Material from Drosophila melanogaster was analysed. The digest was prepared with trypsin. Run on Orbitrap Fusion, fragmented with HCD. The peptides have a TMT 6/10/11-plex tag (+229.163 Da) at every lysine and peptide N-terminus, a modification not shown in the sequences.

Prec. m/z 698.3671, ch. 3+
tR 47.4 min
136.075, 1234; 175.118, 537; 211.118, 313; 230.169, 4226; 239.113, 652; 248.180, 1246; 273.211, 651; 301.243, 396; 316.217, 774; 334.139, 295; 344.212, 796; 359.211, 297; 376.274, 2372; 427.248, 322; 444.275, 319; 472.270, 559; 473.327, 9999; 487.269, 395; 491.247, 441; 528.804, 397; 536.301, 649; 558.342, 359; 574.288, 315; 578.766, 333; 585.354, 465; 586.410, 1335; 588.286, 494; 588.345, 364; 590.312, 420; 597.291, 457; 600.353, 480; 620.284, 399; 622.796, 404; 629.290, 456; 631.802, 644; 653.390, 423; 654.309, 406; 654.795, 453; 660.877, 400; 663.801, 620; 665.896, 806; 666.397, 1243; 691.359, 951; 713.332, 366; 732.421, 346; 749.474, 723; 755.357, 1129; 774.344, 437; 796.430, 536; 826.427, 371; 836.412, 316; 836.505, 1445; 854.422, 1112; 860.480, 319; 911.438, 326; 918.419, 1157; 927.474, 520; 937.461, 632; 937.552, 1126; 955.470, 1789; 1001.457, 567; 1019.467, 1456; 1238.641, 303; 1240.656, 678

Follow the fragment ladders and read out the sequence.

For precursor m/z 698.3671 and charge 3+: neutral mass 2092.079 Da.

y-ion series, C-terminus onward, starting at 19.018 (water plus a proton):
y1 376.274: +357.256 = K(+229.16)
y2 473.327: +97.053 = P
y3 586.410: +113.083 = L/I
y4 749.474: +163.064 = Y
y5 836.505: +87.031 = S
y6 937.552: +101.047 = T
Last y ion to MH+: 1155.53 = a stretch of undetermined residues

b series, read from the N-terminus, beginning at a proton (1.007):
b1 344.212: +343.205 = N with the terminal +229.16
b2 491.247: +147.035 = M(+15.99)
b3 654.309: +163.062 = Y
b4 755.357: +101.048 = T
b5 918.419: +163.062 = Y
b6 1019.467: +101.048 = T

From b 1019.467, y 937.552 and the neutral mass: 137.08 = H

Peptide matched to the spectrum: NM[+15.9949]YTYTHTSYLPK, computed mass 2092.071 Da. These steps cannot tell L from I.

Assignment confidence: 90%
Assigned peaks: 376.274 y1, 473.327 y2, 586.410 y3, 749.474 y4, 836.505 y5, 937.552 y6, 344.212 b1, 491.247 b2, 654.309 b3, 755.357 b4, 918.419 b5, 1019.467 b6, 578.766 b7²⁺, 629.290 b8²⁺, 528.804 y7-H2O²⁺, 427.248 b2-CH4SO, 590.312 b3-CH4SO, 691.359 b4-CH4SO, 854.422 b5-CH4SO, 955.470 b6-CH4SO, 1001.457 b6-H2O, 620.284 b8-H2O²⁺, 663.801 b9-H2O²⁺, 316.217 a1, 211.118 int TH-CO, 239.113 int TH, 136.075 immonium Y, 230.169 cleaved tag